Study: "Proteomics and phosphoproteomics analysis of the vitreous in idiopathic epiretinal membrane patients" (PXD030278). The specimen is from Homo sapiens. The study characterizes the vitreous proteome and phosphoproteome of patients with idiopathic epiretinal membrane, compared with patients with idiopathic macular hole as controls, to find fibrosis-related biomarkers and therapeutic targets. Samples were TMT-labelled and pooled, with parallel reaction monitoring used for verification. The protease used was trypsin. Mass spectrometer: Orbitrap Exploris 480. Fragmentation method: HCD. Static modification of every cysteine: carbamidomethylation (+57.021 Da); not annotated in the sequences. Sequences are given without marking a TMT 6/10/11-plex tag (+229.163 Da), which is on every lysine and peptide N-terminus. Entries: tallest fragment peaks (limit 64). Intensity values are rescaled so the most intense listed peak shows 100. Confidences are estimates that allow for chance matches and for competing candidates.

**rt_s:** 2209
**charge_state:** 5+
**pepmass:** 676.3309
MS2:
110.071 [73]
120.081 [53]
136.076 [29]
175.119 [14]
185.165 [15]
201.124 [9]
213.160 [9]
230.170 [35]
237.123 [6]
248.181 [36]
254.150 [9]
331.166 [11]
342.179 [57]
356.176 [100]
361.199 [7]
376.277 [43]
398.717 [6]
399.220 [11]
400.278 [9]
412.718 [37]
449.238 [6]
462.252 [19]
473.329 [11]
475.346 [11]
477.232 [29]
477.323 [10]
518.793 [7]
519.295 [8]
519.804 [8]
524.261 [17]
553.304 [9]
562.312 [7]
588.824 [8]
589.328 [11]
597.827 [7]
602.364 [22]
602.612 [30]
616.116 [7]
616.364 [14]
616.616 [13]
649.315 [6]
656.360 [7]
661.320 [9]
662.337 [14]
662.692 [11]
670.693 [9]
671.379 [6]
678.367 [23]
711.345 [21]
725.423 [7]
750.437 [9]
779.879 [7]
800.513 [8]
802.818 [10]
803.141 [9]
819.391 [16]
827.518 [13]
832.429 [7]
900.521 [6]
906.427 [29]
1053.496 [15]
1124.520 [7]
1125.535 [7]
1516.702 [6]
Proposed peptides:
1. CSPHLVLSALTSDNHGATYAFSGTHYWR 99%
Monoisotopic mass: 3376.6250 Da
Precursor error: -2.0 ppm
Backbone bonds with an ion: 16 of 27
Order taken from the database: C1-S2, P3-H4, L10-H15, G16-Y19, G23-T24
Peak identities:
b4^2: 356.176
imm. H: 110.071
imm. F: 120.081
b5^2: 412.718
whole tag: 230.170
y7: 906.427
imm. Y: 136.076
b2: 477.232
b4: 711.345
b6^2: 462.252
y3: 524.261
y6: 819.391
internal LV-28: 185.165
y8: 1053.496
y1: 175.119
y4^2: 331.166
b8-18^2: 553.304
internal LV: 213.160
y4: 661.320
internal LS: 201.124
b7^2 iso1: 519.295
b9-18^2: 588.824
b8^2: 562.312
b7^2: 518.793
y2: 361.199
b9^2: 597.827
y9: 1124.520
a2: 449.238
y13: 1516.702